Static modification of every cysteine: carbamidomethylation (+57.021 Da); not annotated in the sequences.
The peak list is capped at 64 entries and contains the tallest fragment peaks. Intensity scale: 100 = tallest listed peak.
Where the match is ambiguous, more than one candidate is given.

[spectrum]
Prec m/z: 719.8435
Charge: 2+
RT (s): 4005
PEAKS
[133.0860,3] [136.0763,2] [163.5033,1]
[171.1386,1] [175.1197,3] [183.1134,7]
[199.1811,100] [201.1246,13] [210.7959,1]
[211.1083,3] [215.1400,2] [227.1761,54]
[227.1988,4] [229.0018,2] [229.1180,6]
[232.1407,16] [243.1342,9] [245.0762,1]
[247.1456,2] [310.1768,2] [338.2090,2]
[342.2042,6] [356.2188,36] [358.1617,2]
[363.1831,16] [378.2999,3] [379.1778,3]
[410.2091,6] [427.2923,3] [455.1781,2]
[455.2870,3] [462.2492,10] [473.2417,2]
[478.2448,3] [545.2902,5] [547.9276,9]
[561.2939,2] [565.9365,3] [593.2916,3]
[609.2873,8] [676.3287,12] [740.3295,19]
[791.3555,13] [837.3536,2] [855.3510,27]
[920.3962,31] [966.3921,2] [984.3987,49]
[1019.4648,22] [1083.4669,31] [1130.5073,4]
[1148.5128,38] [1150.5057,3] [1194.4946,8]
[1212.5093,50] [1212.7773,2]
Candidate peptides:
#1 LIEVEDMM[Oxidation]VMGR, fair, 65%
#2 LIEVEDM[Oxidation]MVMGR, speculative, 25%
#3 LIEVEDMMVM[Oxidation]GR, speculative, 5%
Same sequence; the site is what is uncertain.
Protein's organism: Homo sapiens
Neutral mass: 1437.672 Da
Marked peaks for the leading candidate: {"175.1197": "y1", "232.1407": "y2", "363.1831": "y3", "462.2492": "y4", "609.2873": "y5", "740.3295": "y6", "855.3510": "y7", "984.3987": "y8", "1083.4669": "y9", "1212.5093": "y10", "227.1761": "b2", "356.2188": "b3", "455.2870": "b4", "545.2902": "y5-CH4SO", "676.3287": "y6-CH4SO", "791.3555": "y7-CH4SO", "920.3962": "y8-CH4SO", "966.3921": "y8-H2O", "1019.4648": "y9-CH4SO", "1148.5128": "y10-CH4SO", "1194.4946": "y10-H2O", "338.2090": "b3-H2O", "199.1811": "a2", "427.2923": "a4", "201.1246": "EV-CO internal", "211.1083": "EV-H2O internal", "215.1400": "IE-CO internal", "229.1180": "EV internal", "243.1342": "IE internal", "245.0762": "ED internal", "342.2042": "IEV internal", "358.1617": "EVE internal"}

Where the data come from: The sample was prepared from Homo sapiens. The proteins had been digested by trypsin. Fragmentation mode: HCD.